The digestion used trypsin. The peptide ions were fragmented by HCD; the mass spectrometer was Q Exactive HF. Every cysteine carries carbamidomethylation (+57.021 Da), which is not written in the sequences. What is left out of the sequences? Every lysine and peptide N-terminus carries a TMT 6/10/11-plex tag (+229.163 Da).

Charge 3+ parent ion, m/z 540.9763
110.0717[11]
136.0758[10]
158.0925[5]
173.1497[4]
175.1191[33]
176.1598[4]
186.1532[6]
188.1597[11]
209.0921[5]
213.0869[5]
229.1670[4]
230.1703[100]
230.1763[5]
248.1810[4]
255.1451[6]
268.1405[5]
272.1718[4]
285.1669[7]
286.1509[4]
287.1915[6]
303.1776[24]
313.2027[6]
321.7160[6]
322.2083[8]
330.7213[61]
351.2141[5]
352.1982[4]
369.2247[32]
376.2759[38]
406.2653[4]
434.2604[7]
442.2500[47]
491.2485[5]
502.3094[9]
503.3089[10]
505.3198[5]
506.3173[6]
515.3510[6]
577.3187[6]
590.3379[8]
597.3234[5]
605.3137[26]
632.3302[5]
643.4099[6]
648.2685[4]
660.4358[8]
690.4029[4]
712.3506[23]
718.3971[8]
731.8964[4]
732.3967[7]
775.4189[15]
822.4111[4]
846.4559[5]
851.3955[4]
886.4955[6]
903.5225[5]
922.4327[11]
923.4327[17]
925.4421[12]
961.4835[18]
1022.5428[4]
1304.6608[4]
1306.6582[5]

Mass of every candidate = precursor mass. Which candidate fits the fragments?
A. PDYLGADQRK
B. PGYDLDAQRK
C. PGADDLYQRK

Candidate A. b and y ions with a match: 11 for A, 5 for B and 4 for C.

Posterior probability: 0.99
Labelled peaks:
136.0758  immonium Y
230.1703  whole tag
322.2083  y3-NH3²⁺
330.7213  y3²⁺
376.2759  y1
442.2500  b2
515.3510  y2-NH3
577.3187  a3
590.3379  y8²⁺
605.3137  b3
643.4099  y3-NH3
660.4358  y3
690.4029  a4
718.3971  b4
775.4189  b5
846.4559  b6
886.4955  y6-NH3
903.5225  y6
961.4835  b7